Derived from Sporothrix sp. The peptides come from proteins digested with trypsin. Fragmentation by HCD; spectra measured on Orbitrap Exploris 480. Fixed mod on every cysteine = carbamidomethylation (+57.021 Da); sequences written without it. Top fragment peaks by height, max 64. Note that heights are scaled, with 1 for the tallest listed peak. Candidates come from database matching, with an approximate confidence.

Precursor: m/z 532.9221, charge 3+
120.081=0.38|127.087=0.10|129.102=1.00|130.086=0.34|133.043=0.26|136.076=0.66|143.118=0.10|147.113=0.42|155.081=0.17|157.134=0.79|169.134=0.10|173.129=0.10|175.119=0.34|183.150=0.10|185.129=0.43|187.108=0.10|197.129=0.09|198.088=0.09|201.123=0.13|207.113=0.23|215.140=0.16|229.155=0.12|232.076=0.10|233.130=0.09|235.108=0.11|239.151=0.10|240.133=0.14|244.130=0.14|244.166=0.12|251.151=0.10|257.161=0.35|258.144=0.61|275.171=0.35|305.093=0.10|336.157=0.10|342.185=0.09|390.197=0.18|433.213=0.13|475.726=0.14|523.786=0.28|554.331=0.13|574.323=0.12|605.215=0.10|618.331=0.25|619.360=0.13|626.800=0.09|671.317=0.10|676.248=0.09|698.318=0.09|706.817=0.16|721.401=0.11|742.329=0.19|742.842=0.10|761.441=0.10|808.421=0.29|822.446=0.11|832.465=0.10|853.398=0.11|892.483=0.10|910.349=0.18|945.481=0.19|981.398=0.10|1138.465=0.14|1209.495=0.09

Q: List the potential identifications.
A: IACGSYHSFALDQK - secure, 99%

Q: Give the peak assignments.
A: F immonium = 120.08, y1-H2O = 129.10, y1-NH3 = 130.09, C(cam) immonium = 133.04, Y immonium = 136.08, y1 = 147.11, a2 = 157.13, b2 = 185.13, SF-CO internal = 207.11, AC internal = 232.08, SF internal = 235.11, y2-H2O = 257.16, y2-NH3 = 258.14, y2 = 275.17, CGS internal = 305.09, y3 = 390.20, y5 = 574.32, y11++ = 626.80, y12++ = 706.82, y13++ = 742.33, y7 = 808.42, y8 = 945.48